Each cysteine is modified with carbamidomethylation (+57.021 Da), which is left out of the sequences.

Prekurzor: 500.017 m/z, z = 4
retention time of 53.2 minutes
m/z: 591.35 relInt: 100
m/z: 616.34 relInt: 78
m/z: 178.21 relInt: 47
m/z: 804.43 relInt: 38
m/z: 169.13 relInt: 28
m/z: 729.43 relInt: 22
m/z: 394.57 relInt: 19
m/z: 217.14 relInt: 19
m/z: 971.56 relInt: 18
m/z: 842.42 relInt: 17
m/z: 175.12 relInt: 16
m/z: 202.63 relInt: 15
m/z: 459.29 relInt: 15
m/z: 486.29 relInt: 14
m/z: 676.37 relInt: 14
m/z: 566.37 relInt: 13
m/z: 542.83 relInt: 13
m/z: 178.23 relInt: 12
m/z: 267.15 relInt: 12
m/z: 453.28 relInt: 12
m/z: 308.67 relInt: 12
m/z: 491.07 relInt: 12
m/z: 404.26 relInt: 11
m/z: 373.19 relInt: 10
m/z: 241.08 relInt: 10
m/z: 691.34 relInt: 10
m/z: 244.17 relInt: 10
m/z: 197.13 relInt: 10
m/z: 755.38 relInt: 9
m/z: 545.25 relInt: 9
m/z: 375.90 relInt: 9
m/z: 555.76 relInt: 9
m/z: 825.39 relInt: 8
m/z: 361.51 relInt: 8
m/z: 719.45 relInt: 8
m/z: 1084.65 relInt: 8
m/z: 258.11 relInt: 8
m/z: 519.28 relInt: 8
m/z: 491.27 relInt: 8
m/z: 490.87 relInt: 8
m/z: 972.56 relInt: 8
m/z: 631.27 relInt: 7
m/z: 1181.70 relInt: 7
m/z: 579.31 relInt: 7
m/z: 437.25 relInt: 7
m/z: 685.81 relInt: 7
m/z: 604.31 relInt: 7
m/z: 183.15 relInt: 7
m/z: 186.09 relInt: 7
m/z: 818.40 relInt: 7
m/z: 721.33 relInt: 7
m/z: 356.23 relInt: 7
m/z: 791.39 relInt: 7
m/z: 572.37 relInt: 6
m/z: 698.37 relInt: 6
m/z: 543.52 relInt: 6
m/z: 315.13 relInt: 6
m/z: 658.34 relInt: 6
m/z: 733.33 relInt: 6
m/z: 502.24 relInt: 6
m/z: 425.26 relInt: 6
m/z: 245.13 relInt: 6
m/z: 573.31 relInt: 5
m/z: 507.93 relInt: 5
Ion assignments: y1 +R 175.12; y3 +TK 404.26; y3^2 202.63; y4 +D 519.28; y5 +P 616.34; y5^2 308.67; y6 +L 729.43; y7 +K[+114.0429] 971.56; y7^2 486.29; y8 +L 1084.65; y8^2 542.83; y9 +P 1181.70; y9^2 591.35; y9^3 394.57; b2 +IM 245.13; b3 +Q 373.19; b4 +E 502.24; b5 +E 631.27; y13-NH3^2 804.43; a2 217.14; GQ internal 186.09; QE internal 258.11; EGQ internal 315.13; LK[+114.0429] internal 356.23; PLK[+114.0429] internal 453.28; PLK[+114.0429]L internal 566.37
Peptide call: IMQEEGQPLK[+114.0429]LPDTKR
How sure: 0.99
Other possibilities: -
Theoretical neutral mass: 1996.0412 Da
Bonds covered: 12 of 15
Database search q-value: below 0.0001
Organism: Homo sapiens
Residues the ladder does not order: I1-M2, G6-Q7, T14-K15

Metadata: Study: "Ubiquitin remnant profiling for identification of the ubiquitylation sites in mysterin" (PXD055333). The analysed material came from Homo sapiens. Experimental condition: strain: HEK293T; material: cells; genotype: mysterin wild type overexpression; extract: K-ε-GG ubiquitin remnant peptide enrichment. For digestion, trypsin was used. Run on Orbitrap Fusion Lumos, fragmented with HCD.